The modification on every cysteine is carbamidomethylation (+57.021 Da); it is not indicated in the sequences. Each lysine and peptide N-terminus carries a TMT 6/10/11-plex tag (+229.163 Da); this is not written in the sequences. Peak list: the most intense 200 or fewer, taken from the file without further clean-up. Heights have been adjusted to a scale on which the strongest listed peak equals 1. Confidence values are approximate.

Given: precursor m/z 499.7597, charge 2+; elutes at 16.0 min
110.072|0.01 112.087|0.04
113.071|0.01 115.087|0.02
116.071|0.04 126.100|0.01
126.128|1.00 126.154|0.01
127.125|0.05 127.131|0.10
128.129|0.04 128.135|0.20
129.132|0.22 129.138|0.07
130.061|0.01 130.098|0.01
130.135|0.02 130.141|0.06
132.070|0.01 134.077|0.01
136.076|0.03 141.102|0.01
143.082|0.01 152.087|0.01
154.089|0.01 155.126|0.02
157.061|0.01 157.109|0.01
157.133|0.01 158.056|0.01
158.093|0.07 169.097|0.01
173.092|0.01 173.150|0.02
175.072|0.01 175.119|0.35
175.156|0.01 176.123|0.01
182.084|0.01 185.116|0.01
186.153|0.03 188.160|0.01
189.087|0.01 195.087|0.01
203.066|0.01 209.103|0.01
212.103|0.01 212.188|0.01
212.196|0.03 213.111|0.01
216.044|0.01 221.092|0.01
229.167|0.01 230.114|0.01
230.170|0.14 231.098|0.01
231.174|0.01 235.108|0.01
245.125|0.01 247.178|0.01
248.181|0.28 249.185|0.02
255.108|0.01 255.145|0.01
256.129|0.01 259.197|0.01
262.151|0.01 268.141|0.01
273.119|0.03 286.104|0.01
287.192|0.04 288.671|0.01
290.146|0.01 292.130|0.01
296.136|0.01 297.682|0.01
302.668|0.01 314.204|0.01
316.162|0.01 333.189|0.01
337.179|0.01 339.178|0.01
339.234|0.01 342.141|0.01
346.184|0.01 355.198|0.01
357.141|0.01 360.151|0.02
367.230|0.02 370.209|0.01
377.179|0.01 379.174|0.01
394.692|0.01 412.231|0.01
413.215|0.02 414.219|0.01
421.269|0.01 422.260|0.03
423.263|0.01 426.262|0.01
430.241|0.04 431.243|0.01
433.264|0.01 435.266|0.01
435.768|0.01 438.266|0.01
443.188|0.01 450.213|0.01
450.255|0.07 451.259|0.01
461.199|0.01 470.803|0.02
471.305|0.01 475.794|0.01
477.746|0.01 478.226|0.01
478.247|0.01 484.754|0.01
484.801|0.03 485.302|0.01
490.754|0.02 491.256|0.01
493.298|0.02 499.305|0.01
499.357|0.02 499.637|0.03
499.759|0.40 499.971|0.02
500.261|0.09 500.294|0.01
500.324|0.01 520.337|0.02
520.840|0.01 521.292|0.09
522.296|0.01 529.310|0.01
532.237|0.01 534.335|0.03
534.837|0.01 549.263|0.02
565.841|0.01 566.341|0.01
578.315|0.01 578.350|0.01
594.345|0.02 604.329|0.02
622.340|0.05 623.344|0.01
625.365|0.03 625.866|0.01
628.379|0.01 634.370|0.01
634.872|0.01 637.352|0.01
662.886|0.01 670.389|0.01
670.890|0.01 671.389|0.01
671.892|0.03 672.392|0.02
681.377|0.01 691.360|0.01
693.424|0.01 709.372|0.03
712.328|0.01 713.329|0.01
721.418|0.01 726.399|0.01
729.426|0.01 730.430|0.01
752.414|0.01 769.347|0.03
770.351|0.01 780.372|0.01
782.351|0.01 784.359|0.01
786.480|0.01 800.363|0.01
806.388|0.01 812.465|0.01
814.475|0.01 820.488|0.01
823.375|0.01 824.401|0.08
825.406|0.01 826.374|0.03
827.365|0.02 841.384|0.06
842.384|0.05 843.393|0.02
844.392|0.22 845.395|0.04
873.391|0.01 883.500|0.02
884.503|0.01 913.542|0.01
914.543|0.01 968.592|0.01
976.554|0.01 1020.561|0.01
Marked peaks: 175.12 y1; 290.15 y2; 377.18 y3; 478.23 y4; 549.26 y5; 712.33 y6; 287.19 b1; 450.26 b2; 521.29 b3; 622.34 b4; 709.37 b5; 824.40 b6; 157.11 y1-H2O; 158.09 y1-NH3; 273.12 y2-NH3; 360.15 y3-NH3; 461.20 y4-NH3; 532.24 y5-NH3; 604.33 b4-H2O; 691.36 b5-H2O; 806.39 b6-H2O; 259.20 a1; 422.26 a2; 493.30 a3; 594.35 a4; 681.38 a5; 490.75 parent-H2O²⁺; 499.76 parent²⁺; 112.09 immonium R-NH3; 136.08 immonium Y; 230.17 intact tag; 126.13 tag reporter; 127.13 tag reporter; 127.13 tag reporter; 128.13 tag reporter; 128.14 tag reporter; 129.13 tag reporter; 129.14 tag reporter; 130.14 tag reporter; 130.14 tag reporter; 176.12 y1+i; 231.17 intact tag+i; 423.26 a2+i; 451.26 b2+i; 491.26 parent-H2O²⁺+i; 500.26 parent²⁺+i; 522.30 b3+i; 623.34 b4+i; 713.33 y6+i; 825.41 b6+i
Possible identities:
1. GYATSDR - 0.99
Theoretical neutral mass: 997.5032 Da | Share of listed intensity explained: 64% | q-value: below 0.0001 | Measured neutral mass: 997.505 Da

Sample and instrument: Species: Synechococcus elongatus PCC 7942 = FACHB-805. Sample details: strain: PCC 7942; method: TMT labelling, nanoLC-MS/MS Q Exactive HF-X, HCD DDA; mixed conditions: uninduced, 2 h induced, 4 h induced degron system (3 replicates each). The proteins underwent trypsin digestion.